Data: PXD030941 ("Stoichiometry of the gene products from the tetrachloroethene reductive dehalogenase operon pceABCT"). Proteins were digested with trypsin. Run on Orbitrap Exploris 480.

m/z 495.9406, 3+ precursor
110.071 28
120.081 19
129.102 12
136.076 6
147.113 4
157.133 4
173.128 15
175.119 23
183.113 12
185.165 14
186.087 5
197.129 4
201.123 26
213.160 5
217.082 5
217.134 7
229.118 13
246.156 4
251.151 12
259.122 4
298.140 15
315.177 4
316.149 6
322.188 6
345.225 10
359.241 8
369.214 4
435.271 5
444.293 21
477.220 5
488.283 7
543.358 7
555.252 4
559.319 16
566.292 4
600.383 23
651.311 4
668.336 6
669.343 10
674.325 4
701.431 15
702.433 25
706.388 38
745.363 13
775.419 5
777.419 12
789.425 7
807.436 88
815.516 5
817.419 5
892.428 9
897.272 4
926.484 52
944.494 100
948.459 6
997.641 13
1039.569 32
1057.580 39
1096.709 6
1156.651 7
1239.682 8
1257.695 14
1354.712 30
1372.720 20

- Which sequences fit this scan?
  LDTVLHTFAEAIR 99%

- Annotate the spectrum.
  - 944.494: y8
- 807.436: y7
- 926.484: y8-18
- 1057.580: y9
- 706.388: y6
- 1039.569: y9-18
- 1354.712: y12-18
- 110.071: immonium H
- 201.123: a2
- 175.119: y1
- 1372.720: y12
- 120.081: immonium F
- 559.319: y5
- 298.140: int DTV-18
- 185.165: int VL-28
- 1257.695: y11
- 229.118: b2
- 251.151: int LH
- 359.241: y3
- 1239.682: y11-18
- 488.283: y4
- 1156.651: y10
- 789.425: y7-18
- 316.149: int DTV
- 217.082: int DT
- 213.160: int VL

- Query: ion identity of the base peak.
  The annotation at m/z 944.494 is y8, which stands for the last 8 residues (HTFAEAIR), charge 1+.

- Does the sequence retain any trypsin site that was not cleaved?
  There are none.

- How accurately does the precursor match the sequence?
  The calculated value is m/z 495.9402, and the resulting error is +0.8 ppm.